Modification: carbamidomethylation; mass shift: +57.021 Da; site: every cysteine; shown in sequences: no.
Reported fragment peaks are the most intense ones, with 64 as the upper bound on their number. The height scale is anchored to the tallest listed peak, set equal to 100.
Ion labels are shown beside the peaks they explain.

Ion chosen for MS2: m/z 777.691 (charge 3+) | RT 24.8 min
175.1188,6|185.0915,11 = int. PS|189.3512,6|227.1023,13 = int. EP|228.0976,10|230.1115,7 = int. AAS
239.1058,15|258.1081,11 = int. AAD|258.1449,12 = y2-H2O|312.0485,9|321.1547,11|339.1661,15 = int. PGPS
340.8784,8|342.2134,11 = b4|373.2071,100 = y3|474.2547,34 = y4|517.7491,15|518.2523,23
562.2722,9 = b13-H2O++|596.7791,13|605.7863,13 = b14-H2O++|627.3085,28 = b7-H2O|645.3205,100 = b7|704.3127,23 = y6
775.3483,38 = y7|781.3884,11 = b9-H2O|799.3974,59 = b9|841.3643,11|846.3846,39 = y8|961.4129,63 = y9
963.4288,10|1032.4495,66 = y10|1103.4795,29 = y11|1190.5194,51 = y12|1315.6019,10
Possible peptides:
1. KAAASSEPGPSSASAADAADDTPEK (confidence 0.99)
Molecular formula: C94H151N27O42 | Calculated mass: 2330.0510 Da | Bonds covered: 12 of 24 | From protein: Calnexin (PANT1444_LOCUS12933, A0A7S0EX73) | Protein positions: 497-521 | Taxon: Phaeocystis antarctica | Neutral mass: 2330.051 Da

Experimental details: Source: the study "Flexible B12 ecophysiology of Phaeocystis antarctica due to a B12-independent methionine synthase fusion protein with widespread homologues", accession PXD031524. The sample was obtained from Phaeocystis antarctica. Cleaved with trypsin. Instrument for these spectra: Q Exactive.